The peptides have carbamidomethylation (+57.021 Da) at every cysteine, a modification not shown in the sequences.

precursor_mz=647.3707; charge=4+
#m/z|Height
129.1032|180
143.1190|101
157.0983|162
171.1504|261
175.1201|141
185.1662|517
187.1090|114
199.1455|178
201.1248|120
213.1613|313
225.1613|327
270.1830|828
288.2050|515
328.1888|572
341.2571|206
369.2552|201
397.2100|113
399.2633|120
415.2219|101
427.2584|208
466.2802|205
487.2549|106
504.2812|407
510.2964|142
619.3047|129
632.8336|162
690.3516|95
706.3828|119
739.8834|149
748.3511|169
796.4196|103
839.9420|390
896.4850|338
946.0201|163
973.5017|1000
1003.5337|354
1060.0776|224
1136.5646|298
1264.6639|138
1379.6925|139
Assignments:
| m/z | ion |
|---|---|
| 175.1201 | y1 +R |
| 288.2050 | y2 +I |
| 504.2812 | y4 +SE |
| 619.3047 | y5 +D |
| 748.3511 | y6 +E |
| 973.5017 | y8 +PK |
| 487.2549 | y8^2 |
| 1136.5646 | y9 +Y |
| 1264.6639 | y10 +K |
| 632.8336 | y10^2 |
| 1379.6925 | y11 +D |
| 690.3516 | y11^2 |
| 739.8834 | y12^2 +V |
| 796.4196 | y13^2 +L |
| 839.9420 | y14^2 +S |
| 896.4850 | y15^2 +I |
| 946.0201 | y16^2 +V |
| 1003.5337 | y17^2 +D |
| 1060.0776 | y18^2 +L |
| 157.0983 | b2 +VG |
| 270.1830 | b3 +L |
| 369.2552 | b4 +V |
| 129.1032 | a2 |
| 341.2571 | a4 |
| 171.1504 | internal-VV-CO |
| 185.1662 | internal-LV-CO |
| 199.1455 | internal-VV |
| 201.1248 | internal-IS |
| 213.1613 | internal-LV |
| 328.1888 | internal-VLD |
| 415.2219 | internal-DVIS |
| 427.2584 | internal-VVLD |
Ranked matches:
  VGLVVLDVISLVDKYPKEDSEIR 99%
PTMs: none
Molecular formula: C117H196N28O37
Cleavages seen: 19 of 22
Source protein: Ketohexokinase (KHK, P50053)
Taxon: Homo sapiens
Observed mass: 2585.454 Da

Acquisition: The sample originates from Homo sapiens. Fragmentation = HCD.